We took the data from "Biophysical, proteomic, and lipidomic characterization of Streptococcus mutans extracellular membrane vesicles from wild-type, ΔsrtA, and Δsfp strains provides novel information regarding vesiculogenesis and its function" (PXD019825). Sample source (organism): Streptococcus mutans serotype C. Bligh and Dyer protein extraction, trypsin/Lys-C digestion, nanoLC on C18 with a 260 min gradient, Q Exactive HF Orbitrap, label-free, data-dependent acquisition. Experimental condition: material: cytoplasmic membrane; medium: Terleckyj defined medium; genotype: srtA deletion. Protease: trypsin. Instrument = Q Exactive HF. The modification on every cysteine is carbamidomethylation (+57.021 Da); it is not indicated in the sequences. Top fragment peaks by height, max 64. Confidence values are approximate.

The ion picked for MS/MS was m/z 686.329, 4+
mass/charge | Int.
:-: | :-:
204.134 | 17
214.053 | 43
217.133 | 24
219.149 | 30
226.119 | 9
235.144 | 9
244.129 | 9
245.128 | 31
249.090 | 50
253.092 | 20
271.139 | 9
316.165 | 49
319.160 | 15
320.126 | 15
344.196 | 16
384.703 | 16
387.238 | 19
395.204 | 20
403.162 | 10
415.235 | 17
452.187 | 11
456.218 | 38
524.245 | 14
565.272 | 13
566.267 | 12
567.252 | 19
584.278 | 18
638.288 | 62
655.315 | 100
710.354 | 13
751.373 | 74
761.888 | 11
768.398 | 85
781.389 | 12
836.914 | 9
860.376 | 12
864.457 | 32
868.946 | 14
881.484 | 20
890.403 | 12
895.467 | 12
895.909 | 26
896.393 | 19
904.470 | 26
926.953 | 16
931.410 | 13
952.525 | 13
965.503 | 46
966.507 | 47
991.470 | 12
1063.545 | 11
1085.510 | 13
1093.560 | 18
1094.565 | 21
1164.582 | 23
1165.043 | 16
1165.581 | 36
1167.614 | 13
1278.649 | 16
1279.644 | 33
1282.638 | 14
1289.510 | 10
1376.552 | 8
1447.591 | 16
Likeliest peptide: APFVGTGMEYQAAHDSGAAIIAQHN(deam)GK
Estimated probability: 0.98
Close rivals: none in contention
Intensity explained: 58%
Bond coverage: 18 of 26
Protein match: DNA-directed RNA polymerase subunit beta (rpoB, Q8DS46)
Protein's organism: Streptococcus mutans
Neutral mass: 2741.287 Da
Ions assigned:
m/z 204.134: y2
m/z 217.133: int(PF-CO)
m/z 245.128: int(PF)
m/z 253.092: int(HD)
m/z 271.139: int(QAA)
m/z 316.165: b3
m/z 319.160: y3
m/z 344.196: int(PFV)
m/z 384.703: y7 2+
m/z 387.238: a4
m/z 415.235: b4
m/z 452.187: int(AQHN(deam))
m/z 456.218: y4
m/z 567.252: y5-NH3
m/z 584.278: y5
m/z 638.288: y6-NH3
m/z 655.315: y6
m/z 710.354: y14 2+
m/z 751.373: y7-NH3
m/z 768.398: y7
m/z 781.389: y16 2+
m/z 836.914: y17-NH3 2+
m/z 860.376: b17 2+
m/z 864.457: y8-NH3
m/z 881.484: y8
m/z 890.403: b9
m/z 926.953: y18 2+
m/z 931.410: b19 2+
m/z 952.525: y9
m/z 991.470: y19 2+
m/z 1063.545: y11-NH3
m/z 1085.510: y21 2+
m/z 1167.614: y12
m/z 1282.638: y13